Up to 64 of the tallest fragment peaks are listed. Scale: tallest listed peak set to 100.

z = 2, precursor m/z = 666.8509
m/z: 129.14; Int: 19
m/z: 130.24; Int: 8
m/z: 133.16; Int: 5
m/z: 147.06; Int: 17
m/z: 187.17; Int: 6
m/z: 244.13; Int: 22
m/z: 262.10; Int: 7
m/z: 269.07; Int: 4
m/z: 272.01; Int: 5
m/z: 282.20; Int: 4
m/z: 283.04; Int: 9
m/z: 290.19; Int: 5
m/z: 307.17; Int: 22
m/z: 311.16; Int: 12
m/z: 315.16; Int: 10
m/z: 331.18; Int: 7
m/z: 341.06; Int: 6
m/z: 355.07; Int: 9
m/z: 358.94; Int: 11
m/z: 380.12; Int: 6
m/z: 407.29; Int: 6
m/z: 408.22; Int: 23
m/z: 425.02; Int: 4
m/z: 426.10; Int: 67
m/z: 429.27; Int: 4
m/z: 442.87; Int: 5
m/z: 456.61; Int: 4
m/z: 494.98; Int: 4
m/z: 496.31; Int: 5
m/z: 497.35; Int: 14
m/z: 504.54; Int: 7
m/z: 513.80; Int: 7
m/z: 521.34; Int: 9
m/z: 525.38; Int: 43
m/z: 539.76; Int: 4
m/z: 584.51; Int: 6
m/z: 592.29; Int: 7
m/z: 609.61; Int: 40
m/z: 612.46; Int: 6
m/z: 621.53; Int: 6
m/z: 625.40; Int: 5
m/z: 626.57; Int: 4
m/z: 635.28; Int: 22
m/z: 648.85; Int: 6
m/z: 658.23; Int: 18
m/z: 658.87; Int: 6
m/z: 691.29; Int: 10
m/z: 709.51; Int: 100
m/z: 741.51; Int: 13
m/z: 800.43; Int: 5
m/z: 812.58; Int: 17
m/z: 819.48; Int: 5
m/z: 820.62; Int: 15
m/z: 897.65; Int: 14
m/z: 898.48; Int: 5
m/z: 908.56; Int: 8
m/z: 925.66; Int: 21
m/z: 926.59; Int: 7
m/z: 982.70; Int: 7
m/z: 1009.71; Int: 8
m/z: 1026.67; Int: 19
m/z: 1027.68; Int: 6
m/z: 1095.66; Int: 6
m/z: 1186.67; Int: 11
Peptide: DRLQVEAITC[Carbamidomethyl]K, 99%
Precursor mass error: +0.4 ppm
Matched intensity: 42%
Protein match: Formate--tetrahydrofolate ligase (fhs, A9VZT0)
Location: 398-408
Species: Methylorubrum extorquens
Measured neutral mass: 1331.687 Da
Residues whose order the peaks leave open: R2-Q4
Interpreted peaks: 147.06 (y1), 307.17 (y2), 408.22 (y3), 521.34 (y4), 592.29 (y5), 820.62 (y7), 609.61 (y10^2), 612.46 (b5), 741.51 (b6), 812.58 (b7), 925.66 (b8), 1026.67 (b9), 1186.67 (b10), 129.14 (y1-H2O), 290.19 (y2-NH3), 496.31 (b4-NH3), 908.56 (b8-NH3), 1009.71 (b9-NH3), 244.13 (a2), 584.51 (a5), 897.65 (a8), 658.23 (prec-H2O^2), 926.59 (b8 iso1), 1027.68 (b9 iso1)

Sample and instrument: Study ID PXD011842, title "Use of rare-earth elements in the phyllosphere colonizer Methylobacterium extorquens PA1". Organism: Methylorubrum extorquens PA1. Sample conditions: strain: PA1; material: bacterial cells. The protease here was trypsin. The fragmentation method was HCD, and the measurements were made on Orbitrap Fusion. The fragment scans are low resolution (about ±0.5 m/z).